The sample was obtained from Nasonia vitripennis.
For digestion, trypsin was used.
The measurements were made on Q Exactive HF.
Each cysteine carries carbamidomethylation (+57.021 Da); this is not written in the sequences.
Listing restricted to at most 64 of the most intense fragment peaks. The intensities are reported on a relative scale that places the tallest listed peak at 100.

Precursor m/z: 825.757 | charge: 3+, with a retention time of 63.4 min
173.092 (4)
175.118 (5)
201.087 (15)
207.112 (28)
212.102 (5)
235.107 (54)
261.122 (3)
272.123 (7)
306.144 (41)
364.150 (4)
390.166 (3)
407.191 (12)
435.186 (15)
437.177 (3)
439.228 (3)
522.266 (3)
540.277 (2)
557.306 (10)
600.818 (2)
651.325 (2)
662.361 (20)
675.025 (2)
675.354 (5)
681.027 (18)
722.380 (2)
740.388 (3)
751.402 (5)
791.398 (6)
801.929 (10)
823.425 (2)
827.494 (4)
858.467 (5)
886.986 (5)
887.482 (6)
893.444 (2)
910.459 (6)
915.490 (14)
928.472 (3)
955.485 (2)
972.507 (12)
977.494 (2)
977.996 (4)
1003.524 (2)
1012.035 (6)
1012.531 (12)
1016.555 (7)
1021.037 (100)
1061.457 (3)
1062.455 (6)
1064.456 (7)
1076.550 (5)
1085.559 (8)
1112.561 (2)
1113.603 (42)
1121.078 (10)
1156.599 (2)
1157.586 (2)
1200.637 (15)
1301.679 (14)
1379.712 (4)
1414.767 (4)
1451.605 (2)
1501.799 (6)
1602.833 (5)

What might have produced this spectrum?
YAAEPNGGLTSLTSPPKEPSFGVR - 99%

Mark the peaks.
175.118 (y1), 662.361 (y6), 791.398 (y7), 1016.555 (y9), 1113.603 (y10), 557.306 (y10^2+), 1200.637 (y11), 600.818 (y11^2+), 1301.679 (y12), 1414.767 (y13), 1501.799 (y14), 751.402 (y14^2+), 1602.833 (y15), 801.929 (y15^2+), 858.467 (y16^2+), 886.986 (y17^2+), 915.490 (y18^2+), 972.507 (y19^2+), 1021.037 (y20^2+), 1085.559 (y21^2+), 1121.078 (y22^2+), 1156.599 (y23^2+), 235.107 (b2), 306.144 (b3), 435.186 (b4), 1012.035 (y20-H2O^2+), 1012.531 (y20-NH3^2+), 1076.550 (y21-H2O^2+), 1112.561 (y22-NH3^2+), 207.112 (a2), 407.191 (a4), 173.092 (AE-CO internal), 201.087 (AE internal), 212.102 (PN internal), 272.123 (AAE internal), 439.228 (PNGGL internal), 540.277 (PNGGLT internal), 887.482 (y17^2+ 13C)